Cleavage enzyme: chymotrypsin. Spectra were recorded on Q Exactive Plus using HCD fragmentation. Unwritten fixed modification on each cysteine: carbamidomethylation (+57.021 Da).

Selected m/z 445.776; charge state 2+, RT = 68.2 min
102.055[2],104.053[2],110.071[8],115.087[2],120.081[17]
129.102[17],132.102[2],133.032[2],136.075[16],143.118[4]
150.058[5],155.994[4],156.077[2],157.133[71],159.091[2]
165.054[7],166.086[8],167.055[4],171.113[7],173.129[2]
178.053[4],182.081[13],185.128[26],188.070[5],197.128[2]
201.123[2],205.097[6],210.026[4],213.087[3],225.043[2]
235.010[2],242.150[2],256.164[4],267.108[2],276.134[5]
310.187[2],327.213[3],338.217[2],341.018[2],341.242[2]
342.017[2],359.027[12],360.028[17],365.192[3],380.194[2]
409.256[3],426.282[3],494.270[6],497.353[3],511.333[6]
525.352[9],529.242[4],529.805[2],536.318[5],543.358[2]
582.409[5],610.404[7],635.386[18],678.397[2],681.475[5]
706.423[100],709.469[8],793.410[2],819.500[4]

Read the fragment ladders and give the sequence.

Charge 2+ and m/z 445.776 put the neutral mass of the precursor at 889.537 Da.

y ladder from the C-terminus, baseline water + proton = 19.018:
y1 182.081: +163.063 = Y
y(n) 536.318: +354.237 = a gap, not read here
y(n) 635.386: +99.068 = V
y(n) 706.423: +71.037 = A
y(n) 819.500: +113.077 = L/I
Step from the final y ion to the whole peptide (MH+): 71.04 = A

Stepping through the b ions from the N-terminus, beginning from a proton (1.007):
b2 185.128: +184.121 = a gap that could be A + L/I
b3 256.164: +71.036 = A
b5 511.333: +255.169 = a gap that could be R + V
b6 610.404: +99.071 = V
b7 709.469: +99.065 = V
Subtracting water and the last b ion from MH+: 163.07 = Y

Given the precursor mass, the b ion at 511.333 and the y ion at 536.318 break bonds that are 156.10 apart: R

Record: peptide ALAVRVVY, matched; mass 889.539 Da, calculated. These steps cannot tell L from I.

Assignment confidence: 0.99
Fragment ions:
136.075  Y immonium
143.118  internal AV-CO
157.133  a2
171.113  internal AV
182.081  y1
185.128  b2
256.164  b3
327.213  internal AVR
426.282  internal AVRV
511.333  b5
536.318  y4
582.409  a6
610.404  b6
635.386  y5
681.475  a7
706.423  y6
709.469  b7
819.500  y7